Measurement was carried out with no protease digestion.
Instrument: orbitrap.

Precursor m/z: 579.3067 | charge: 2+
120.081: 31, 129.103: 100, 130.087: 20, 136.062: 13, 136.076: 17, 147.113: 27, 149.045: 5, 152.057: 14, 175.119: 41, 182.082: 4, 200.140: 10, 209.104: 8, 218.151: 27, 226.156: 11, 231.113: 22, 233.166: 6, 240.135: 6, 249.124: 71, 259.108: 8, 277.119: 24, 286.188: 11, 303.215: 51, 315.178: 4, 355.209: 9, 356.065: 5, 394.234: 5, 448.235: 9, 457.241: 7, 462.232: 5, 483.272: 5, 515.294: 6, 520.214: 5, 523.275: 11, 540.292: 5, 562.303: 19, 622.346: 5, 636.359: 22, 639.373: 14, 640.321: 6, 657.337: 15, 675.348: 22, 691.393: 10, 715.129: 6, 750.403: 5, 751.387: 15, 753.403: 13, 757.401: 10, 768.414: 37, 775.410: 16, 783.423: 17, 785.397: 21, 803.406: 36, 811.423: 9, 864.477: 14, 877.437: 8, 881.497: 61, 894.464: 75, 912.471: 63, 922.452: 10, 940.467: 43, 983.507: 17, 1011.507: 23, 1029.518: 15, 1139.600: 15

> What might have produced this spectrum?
{"EFIERQHAK": "99%"}

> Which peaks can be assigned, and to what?
147.113 (y(1)), 218.151 (y(2)), 355.209 (y(3)), 483.272 (y(4)), 639.373 (y(5)), 768.414 (y(6)), 881.497 (y(7)), 277.119 (b(2)), 675.348 (b(5)), 803.406 (b(6)), 940.467 (b(7)), 1011.507 (b(8)), 129.103 (y(1)-H2O), 130.087 (y(1)-NH3), 200.140 (y(2)-H2O), 622.346 (y(5)-NH3), 750.403 (y(6)-H2O), 751.387 (y(6)-NH3), 864.477 (y(7)-NH3), 259.108 (b(2)-H2O), 657.337 (b(5)-H2O), 785.397 (b(6)-H2O), 922.452 (b(7)-H2O), 249.124 (a(2)), 775.410 (a(6)), 912.471 (a(7)), 983.507 (a(8)), 209.104 (int(HA)), 120.081 (Imm-F)